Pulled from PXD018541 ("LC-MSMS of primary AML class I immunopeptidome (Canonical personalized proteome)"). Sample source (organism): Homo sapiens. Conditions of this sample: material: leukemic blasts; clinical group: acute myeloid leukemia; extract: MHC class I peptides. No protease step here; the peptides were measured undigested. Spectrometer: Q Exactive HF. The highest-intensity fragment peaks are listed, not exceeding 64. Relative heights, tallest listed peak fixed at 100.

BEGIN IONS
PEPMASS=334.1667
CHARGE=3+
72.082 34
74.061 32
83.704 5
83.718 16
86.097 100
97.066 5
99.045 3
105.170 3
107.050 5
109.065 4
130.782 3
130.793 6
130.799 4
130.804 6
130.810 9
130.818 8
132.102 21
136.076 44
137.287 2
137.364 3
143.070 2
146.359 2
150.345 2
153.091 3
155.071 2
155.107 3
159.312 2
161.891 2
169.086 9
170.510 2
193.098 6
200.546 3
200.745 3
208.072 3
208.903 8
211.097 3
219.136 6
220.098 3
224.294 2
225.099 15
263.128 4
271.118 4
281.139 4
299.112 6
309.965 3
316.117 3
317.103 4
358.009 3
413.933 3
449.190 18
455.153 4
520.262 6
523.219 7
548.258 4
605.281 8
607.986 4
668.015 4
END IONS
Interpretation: SHSHVGYTL (high)
PTMs: none | Molecular formula: C44H65N13O14 | Error: +0.9 ppm | Matched intensity: 58% | Bond coverage: 5 of 8 | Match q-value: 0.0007 | From protein: Hematopoietic SH2 domain-containing protein (HSH2D, Q96JZ2) | Neutral mass: 999.478 Da
Identified fragments: 132.10 y1 +L; 225.10 b2 +SH; 449.19 b4 +SH; 548.26 b5 +V; 605.28 b6 +G; 520.26 a5; 72.08 imm. V; 74.06 imm. T; 86.10 imm. L/I; 136.08 imm. Y